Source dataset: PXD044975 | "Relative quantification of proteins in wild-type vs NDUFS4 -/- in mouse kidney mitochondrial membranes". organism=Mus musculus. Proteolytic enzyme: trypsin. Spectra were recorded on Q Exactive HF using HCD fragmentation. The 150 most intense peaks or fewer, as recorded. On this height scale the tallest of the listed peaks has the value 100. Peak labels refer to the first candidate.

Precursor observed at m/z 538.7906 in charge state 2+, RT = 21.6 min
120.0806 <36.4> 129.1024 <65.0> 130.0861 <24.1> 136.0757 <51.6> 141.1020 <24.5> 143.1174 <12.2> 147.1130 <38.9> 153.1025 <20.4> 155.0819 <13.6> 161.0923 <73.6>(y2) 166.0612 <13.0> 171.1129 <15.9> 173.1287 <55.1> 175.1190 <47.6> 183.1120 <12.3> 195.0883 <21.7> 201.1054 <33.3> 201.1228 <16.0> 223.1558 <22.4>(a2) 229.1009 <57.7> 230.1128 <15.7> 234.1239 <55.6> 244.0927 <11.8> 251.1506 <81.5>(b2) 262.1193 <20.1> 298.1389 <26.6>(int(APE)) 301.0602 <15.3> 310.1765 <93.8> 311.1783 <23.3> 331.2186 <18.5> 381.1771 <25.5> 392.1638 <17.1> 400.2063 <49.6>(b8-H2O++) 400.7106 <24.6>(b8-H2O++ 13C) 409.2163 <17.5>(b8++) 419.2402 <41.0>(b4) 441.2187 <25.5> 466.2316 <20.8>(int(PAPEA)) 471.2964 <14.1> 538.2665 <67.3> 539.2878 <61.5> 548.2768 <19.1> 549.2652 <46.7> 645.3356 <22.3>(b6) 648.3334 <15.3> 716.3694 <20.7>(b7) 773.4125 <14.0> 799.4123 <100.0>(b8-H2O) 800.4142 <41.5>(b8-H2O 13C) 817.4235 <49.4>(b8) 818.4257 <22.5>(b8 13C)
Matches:
  LHPAPEATVAA (99%)
Mods: none
Formula: C48H77N13O15
Monoisotopic mass: 1075.5662 Da
Precursor mass error: +0.4 ppm
Explained intensity: 35%
Bonds covered: 6 of 10
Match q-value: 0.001
Protein: Probable D-lactate dehydrogenase, mitochondrial (Ldhd, Q7TNG8)
Protein positions: 239-249
Protein's organism: Mus musculus
Cleavage: one end was not made by the enzyme